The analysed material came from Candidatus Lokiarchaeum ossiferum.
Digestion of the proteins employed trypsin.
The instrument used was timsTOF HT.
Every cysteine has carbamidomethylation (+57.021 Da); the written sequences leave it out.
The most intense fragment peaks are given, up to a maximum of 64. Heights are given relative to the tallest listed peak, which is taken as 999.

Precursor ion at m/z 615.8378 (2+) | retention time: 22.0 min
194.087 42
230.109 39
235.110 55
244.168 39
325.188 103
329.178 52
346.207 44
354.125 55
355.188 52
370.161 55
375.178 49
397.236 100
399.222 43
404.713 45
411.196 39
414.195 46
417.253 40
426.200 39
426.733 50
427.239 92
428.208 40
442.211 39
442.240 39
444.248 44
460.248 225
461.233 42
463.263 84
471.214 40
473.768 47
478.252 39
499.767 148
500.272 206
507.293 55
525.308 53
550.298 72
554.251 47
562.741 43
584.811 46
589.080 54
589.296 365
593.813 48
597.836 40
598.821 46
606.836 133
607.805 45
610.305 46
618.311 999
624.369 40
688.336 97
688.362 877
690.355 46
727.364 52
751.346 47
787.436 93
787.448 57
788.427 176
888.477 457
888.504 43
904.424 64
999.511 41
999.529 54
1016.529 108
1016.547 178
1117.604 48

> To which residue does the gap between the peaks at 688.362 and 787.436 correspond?
Observed difference: 99.074. Matching residue: valine (V). Residue mass: 99.068.

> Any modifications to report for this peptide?
Nope.

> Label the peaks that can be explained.
346.207 is y3 +QAK | 460.248 is y4 +N | 589.296 is y5 +E | 688.362 is y6 +V | 787.436 is y7 +V | 888.477 is y8 +T | 1016.529 is y9 +Q | 1117.604 is y10 +T | 444.248 is b4 | 329.178 is y3-NH3 | 442.240 is y4-H2O | 999.511 is y9-NH3 | 499.767 is y9-H2O^2 | 550.298 is y10-H2O^2 | 325.188 is b3-H2O | 525.308 is b5-H2O | 624.369 is b6-H2O | 606.836 is parent-H2O^2

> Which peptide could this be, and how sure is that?
LTQTVVENQAK
Chance of being right: 99%
Runners-up: none

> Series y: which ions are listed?
y3, y4, y5, y6, y7, y8, y9 and y10.

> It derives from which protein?
Gelsolin-like domain-containing protein (NEF87_003151, A0ABY6HTX3), residues 460 to 470.

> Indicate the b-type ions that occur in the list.
b4.

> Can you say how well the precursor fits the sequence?
With a calculated m/z of 615.8381, the error comes to -0.4 ppm.